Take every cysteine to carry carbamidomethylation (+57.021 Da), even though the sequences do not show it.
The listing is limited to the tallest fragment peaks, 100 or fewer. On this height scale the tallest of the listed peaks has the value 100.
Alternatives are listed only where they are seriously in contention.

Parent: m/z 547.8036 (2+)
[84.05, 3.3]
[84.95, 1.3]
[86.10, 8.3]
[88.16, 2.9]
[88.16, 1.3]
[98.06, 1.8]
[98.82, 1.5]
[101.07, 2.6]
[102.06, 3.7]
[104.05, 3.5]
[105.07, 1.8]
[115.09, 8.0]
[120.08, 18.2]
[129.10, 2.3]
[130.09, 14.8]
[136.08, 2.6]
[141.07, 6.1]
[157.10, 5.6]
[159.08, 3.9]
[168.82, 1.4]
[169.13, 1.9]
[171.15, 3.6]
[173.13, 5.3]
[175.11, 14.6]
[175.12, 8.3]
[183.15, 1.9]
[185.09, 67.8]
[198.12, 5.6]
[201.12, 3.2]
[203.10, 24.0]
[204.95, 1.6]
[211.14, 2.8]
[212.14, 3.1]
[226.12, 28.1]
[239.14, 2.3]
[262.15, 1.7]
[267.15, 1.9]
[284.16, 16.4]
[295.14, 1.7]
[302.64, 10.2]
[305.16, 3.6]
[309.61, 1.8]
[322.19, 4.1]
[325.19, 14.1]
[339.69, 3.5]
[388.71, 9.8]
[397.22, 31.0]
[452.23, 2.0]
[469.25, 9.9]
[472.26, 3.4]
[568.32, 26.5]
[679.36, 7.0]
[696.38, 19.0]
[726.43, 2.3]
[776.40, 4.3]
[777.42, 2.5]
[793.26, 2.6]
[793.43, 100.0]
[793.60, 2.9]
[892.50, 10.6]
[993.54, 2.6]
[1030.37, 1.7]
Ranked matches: {"TTVPQVFFR": 0.99}
Modified residues: none | Precursor mass error: +0.6 ppm | Matched intensity: 79% | Bond coverage: 7 of 8 | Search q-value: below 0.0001 | Protein: thioredoxin-disulfide reductase (NADPH) (EmuJ_000222300, A0A087W1F1) | Protein positions: 36-44 | Species: Echinococcus multilocularis | Neutral mass: 1093.593 Da | Stretches of unproven order: none
Ion assignments: imm Q-NH3 (84.05) | imm Q (101.07) | imm F (120.08) | internal-TV-CO (173.13) | a(2) (175.11) | y(1) (175.12) | b(2)-H2O (185.09) | internal-PQ-CO (198.12) | internal-TV (201.12) | b(2) (203.10) | internal-PQ (226.12) | internal-FF-CO (267.15) | b(3)-H2O (284.16) | internal-FF (295.14) | y(2)-NH3 (305.16) | y(2) (322.19) | internal-VPQ (325.19) | y(6)-NH3(2+) (388.71) | y(6)(2+) (397.22) | y(3)-NH3 (452.23) | y(3) (469.25) | internal-PQVF (472.26) | y(4) (568.32) | y(5)-NH3 (679.36) | y(5) (696.38) | y(6)-NH3 (776.40) | y(6) (793.43) | y(7) (892.50)

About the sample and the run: Taxon: Echinococcus multilocularis. Experimental condition: material: metacestode vesicle tissue; method: nanoLC C18, Q Exactive, data-dependent label-free. Protein cleavage by trypsin. Fragment ions were generated by HCD.